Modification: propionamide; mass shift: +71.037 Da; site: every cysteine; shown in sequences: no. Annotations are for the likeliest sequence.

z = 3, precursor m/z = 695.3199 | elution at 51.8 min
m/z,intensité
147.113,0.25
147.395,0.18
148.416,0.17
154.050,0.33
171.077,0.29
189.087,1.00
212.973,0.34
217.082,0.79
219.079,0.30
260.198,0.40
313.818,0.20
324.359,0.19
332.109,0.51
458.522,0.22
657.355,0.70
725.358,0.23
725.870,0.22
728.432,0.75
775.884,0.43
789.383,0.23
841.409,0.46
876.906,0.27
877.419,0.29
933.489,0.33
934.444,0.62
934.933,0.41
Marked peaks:
| m/z | ion |
|---|---|
| 147.113 | y1 |
| 189.087 | a2 |
| 217.082 | b2 |
| 260.198 | y2 |
| 332.109 | b3 |
| 657.355 | y6 |
| 725.358 | y13(2+) |
| 775.884 | y14(2+) |
| 841.409 | y15(2+) |
| 933.489 | y8 |
| 934.444 | y17(2+) |
Peptide call: SEDAMTGDTDKYLGPQDLK
Estimated probability: 99%
Next best: none
Elemental formula: C87H138N22O35S
Intensity explained: 57%
Protein match: Ankyrin 3 (ANK3, A0AAA9TXH1)
Protein positions: 863-881
Protein's organism: Bos taurus
Order not shown by the fragments: S1-E2, G7-K11, Y12-L13, G14-D17

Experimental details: The sample was prepared from Bos taurus. Recorded for this sample: strain: German Holstein; material: kidney cortex and medulla; medium: total mixed ration, 15% crude protein. The proteins had been digested by trypsin. Data were collected on Q Exactive HF.